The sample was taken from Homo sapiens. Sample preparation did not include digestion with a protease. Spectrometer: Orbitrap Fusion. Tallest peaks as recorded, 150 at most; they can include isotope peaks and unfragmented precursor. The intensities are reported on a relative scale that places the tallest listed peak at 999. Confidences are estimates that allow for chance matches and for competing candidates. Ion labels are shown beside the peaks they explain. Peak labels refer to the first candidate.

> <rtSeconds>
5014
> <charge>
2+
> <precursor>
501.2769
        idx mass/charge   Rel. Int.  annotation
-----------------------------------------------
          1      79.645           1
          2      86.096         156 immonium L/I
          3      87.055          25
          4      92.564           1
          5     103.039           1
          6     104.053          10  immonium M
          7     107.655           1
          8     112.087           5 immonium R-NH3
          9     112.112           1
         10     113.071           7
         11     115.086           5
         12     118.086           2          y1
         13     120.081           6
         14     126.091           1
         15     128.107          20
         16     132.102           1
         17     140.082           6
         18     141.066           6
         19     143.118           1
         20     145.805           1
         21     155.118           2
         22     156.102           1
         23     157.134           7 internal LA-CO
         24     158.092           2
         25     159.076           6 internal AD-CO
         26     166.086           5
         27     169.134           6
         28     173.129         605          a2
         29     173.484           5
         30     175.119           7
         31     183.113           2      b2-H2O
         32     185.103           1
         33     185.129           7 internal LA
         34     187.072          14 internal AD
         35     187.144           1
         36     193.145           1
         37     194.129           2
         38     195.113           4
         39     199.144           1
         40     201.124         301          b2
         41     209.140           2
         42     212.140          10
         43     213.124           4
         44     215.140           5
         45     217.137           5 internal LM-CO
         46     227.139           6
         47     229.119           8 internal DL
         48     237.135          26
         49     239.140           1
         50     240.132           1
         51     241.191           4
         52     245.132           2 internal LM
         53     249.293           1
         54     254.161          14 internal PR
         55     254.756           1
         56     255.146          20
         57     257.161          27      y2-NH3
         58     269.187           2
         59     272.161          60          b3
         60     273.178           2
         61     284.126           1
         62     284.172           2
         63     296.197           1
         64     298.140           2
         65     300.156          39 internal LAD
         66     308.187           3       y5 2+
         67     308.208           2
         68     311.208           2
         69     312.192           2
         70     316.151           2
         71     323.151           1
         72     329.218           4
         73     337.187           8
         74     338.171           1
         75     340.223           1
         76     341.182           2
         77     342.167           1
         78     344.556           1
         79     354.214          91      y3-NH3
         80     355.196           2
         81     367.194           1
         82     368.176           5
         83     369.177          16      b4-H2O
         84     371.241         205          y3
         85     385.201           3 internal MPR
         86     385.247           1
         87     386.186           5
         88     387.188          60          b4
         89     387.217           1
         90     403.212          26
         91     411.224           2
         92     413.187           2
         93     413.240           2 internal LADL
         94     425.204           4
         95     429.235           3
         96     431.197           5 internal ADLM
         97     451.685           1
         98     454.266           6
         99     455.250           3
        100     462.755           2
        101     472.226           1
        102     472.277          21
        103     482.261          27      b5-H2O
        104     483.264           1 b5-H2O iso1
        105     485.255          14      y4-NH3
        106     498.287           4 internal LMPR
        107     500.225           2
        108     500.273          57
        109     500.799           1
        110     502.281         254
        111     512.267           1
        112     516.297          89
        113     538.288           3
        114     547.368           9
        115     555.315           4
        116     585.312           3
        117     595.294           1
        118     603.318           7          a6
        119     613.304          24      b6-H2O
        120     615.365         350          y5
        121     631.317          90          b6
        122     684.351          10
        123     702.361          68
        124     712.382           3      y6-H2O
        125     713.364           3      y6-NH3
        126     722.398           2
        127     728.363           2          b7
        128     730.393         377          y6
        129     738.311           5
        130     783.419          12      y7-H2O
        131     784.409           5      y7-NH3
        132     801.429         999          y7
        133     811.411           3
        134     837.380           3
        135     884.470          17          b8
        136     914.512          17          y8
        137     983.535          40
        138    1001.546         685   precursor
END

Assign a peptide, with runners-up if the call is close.
1. SLADLMPRV	99%